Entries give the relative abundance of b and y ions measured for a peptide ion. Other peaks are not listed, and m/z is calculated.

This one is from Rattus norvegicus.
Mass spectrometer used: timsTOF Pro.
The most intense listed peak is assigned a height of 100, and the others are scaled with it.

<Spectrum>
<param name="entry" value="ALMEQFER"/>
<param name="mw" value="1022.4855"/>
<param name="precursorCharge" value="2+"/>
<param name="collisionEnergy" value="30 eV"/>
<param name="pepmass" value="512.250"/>
<peak_list>
  <pt mz="839.372" intensity="100" ann="y6"/>
  <pt mz="708.331" intensity="69" ann="y5"/>
  <pt mz="579.289" intensity="47" ann="y4"/>
  <pt mz="451.230" intensity="13" ann="y3"/>
  <pt mz="952.456" intensity="12" ann="y7"/>
  <pt mz="849.381" intensity="9" ann="b7"/>
</peak_list>
</Spectrum>

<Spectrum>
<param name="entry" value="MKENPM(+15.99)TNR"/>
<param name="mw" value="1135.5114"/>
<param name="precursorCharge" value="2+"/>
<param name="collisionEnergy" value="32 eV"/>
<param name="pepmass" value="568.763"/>
<peak_list>
  <pt mz="389.185" intensity="100" ann="b3"/>
  <pt mz="877.383" intensity="91" ann="y7"/>
  <pt mz="390.210" intensity="90" ann="y3"/>
  <pt mz="537.245" intensity="64" ann="y4"/>
  <pt mz="503.228" intensity="58" ann="b4"/>
  <pt mz="634.298" intensity="32" ann="y5"/>
  <pt mz="748.341" intensity="10" ann="y6"/>
</peak_list>
</Spectrum>

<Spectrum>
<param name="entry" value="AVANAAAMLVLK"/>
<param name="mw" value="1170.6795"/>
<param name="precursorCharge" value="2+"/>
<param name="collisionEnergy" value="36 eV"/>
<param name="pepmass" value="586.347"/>
<peak_list>
  <pt mz="603.390" intensity="100" ann="y5"/>
  <pt mz="700.345" intensity="73" ann="b8"/>
  <pt mz="674.427" intensity="70" ann="y6"/>
  <pt mz="745.464" intensity="57" ann="y7"/>
  <pt mz="498.267" intensity="56" ann="b6"/>
  <pt mz="260.197" intensity="48" ann="y2"/>
  <pt mz="356.193" intensity="47" ann="b4"/>
  <pt mz="427.230" intensity="43" ann="b5"/>
  <pt mz="930.544" intensity="42" ann="y9"/>
  <pt mz="472.349" intensity="33" ann="y4"/>
  <pt mz="1001.581" intensity="32" ann="y10"/>
  <pt mz="816.501" intensity="30" ann="y8"/>
</peak_list>
</Spectrum>

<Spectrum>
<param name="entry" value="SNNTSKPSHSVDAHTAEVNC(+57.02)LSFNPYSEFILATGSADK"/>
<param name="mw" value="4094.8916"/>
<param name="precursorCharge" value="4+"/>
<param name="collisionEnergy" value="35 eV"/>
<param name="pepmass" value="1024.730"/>
<peak_list>
  <pt mz="1022.552" intensity="100" ann="y10"/>
  <pt mz="1299.586" intensity="90" ann="b24++"/>
  <pt mz="477.230" intensity="82" ann="y5"/>
  <pt mz="578.278" intensity="71" ann="y6"/>
  <pt mz="749.875" intensity="63" ann="y14++"/>
  <pt mz="875.483" intensity="61" ann="y9"/>
  <pt mz="1401.690" intensity="61" ann="y13"/>
  <pt mz="649.315" intensity="60" ann="y7"/>
  <pt mz="1242.564" intensity="57" ann="b23++"/>
  <pt mz="477.225" intensity="56" ann="b9++"/>
  <pt mz="931.935" intensity="54" ann="b18++"/>
  <pt mz="762.399" intensity="52" ann="y8"/>
  <pt mz="806.896" intensity="52" ann="y15++"/>
  <pt mz="1238.626" intensity="45" ann="y12"/>
  <pt mz="1612.785" intensity="31" ann="y15"/>
  <pt mz="1498.742" intensity="20" ann="y14"/>
</peak_list>
</Spectrum>

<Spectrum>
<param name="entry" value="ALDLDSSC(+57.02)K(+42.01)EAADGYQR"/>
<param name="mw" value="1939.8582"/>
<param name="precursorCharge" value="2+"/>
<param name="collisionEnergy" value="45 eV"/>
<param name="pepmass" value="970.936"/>
<peak_list>
  <pt mz="638.289" intensity="100" ann="y5"/>
  <pt mz="303.178" intensity="81" ann="y2"/>
  <pt mz="909.406" intensity="80" ann="y8"/>
  <pt mz="528.266" intensity="76" ann="b5"/>
  <pt mz="523.262" intensity="74" ann="y4"/>
  <pt mz="702.330" intensity="72" ann="b7"/>
  <pt mz="413.239" intensity="63" ann="b4"/>
  <pt mz="1161.509" intensity="60" ann="b10"/>
  <pt mz="709.326" intensity="54" ann="y6"/>
  <pt mz="1418.610" intensity="53" ann="b13"/>
  <pt mz="1079.512" intensity="48" ann="y9"/>
  <pt mz="1326.574" intensity="48" ann="y11"/>
  <pt mz="1032.467" intensity="47" ann="b9"/>
  <pt mz="780.363" intensity="43" ann="y7"/>
  <pt mz="1239.542" intensity="42" ann="y10"/>
  <pt mz="1303.583" intensity="42" ann="b12"/>
  <pt mz="1413.606" intensity="40" ann="y12"/>
  <pt mz="862.361" intensity="35" ann="b8"/>
  <pt mz="466.241" intensity="35" ann="y3"/>
  <pt mz="615.298" intensity="32" ann="b6"/>
  <pt mz="300.155" intensity="25" ann="b3"/>
  <pt mz="1232.546" intensity="20" ann="b11"/>
  <pt mz="1528.633" intensity="14" ann="y13"/>
  <pt mz="1638.695" intensity="7" ann="b15"/>
</peak_list>
</Spectrum>

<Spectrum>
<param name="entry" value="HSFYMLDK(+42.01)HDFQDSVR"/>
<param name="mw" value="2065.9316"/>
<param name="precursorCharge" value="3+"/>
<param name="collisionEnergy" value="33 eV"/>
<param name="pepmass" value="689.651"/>
<peak_list>
  <pt mz="502.233" intensity="100" ann="y8++"/>
  <pt mz="225.098" intensity="90" ann="b2"/>
  <pt mz="848.393" intensity="82" ann="y13++"/>
  <pt mz="897.383" intensity="68" ann="b14++"/>
  <pt mz="1003.459" intensity="67" ann="y8"/>
  <pt mz="361.219" intensity="64" ann="y3"/>
  <pt mz="921.928" intensity="61" ann="y14++"/>
  <pt mz="732.324" intensity="60" ann="b11++"/>
  <pt mz="587.286" intensity="58" ann="y9++"/>
  <pt mz="601.277" intensity="58" ann="b9++"/>
  <pt mz="751.373" intensity="58" ann="y6"/>
  <pt mz="701.341" intensity="56" ann="y11++"/>
  <pt mz="666.270" intensity="55" ann="b5"/>
  <pt mz="535.230" intensity="54" ann="b4"/>
  <pt mz="766.862" intensity="50" ann="y12++"/>
  <pt mz="853.867" intensity="49" ann="b13++"/>
  <pt mz="658.790" intensity="46" ann="b10++"/>
  <pt mz="1064.487" intensity="44" ann="b8"/>
  <pt mz="644.799" intensity="42" ann="y10++"/>
  <pt mz="476.246" intensity="38" ann="y4"/>
  <pt mz="965.444" intensity="33" ann="y15++"/>
  <pt mz="866.400" intensity="30" ann="y7"/>
  <pt mz="604.305" intensity="29" ann="y5"/>
  <pt mz="372.167" intensity="24" ann="b3"/>
  <pt mz="1173.565" intensity="18" ann="y9"/>
  <pt mz="1288.592" intensity="14" ann="y10"/>
  <pt mz="779.354" intensity="12" ann="b6"/>
  <pt mz="894.381" intensity="8" ann="b7"/>
</peak_list>
</Spectrum>

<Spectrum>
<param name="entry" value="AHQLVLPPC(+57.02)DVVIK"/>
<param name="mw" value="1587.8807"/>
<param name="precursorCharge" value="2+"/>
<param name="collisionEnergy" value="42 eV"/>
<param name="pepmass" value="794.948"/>
<peak_list>
  <pt mz="927.497" intensity="100" ann="y8"/>
  <pt mz="549.314" intensity="99" ann="b5"/>
  <pt mz="260.197" intensity="80" ann="y2"/>
  <pt mz="830.444" intensity="80" ann="y7"/>
  <pt mz="209.103" intensity="71" ann="b2"/>
  <pt mz="759.451" intensity="69" ann="b7"/>
  <pt mz="1131.562" intensity="54" ann="b10"/>
  <pt mz="1230.630" intensity="50" ann="b11"/>
  <pt mz="1252.733" intensity="47" ann="y11"/>
  <pt mz="662.398" intensity="46" ann="b6"/>
  <pt mz="450.246" intensity="45" ann="b4"/>
  <pt mz="337.162" intensity="41" ann="b3"/>
  <pt mz="359.265" intensity="39" ann="y3"/>
  <pt mz="733.391" intensity="39" ann="y6"/>
  <pt mz="1139.649" intensity="20" ann="y10"/>
  <pt mz="1040.581" intensity="16" ann="y9"/>
  <pt mz="1380.792" intensity="11" ann="y12"/>
</peak_list>
</Spectrum>

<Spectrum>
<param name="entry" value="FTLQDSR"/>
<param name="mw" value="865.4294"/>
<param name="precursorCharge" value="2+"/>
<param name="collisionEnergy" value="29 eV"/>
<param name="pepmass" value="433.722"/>
<peak_list>
  <pt mz="618.321" intensity="100" ann="y5"/>
  <pt mz="719.368" intensity="80" ann="y6"/>
  <pt mz="505.237" intensity="41" ann="y4"/>
  <pt mz="605.293" intensity="40" ann="b5"/>
  <pt mz="262.151" intensity="38" ann="y2"/>
  <pt mz="377.178" intensity="28" ann="y3"/>
</peak_list>
</Spectrum>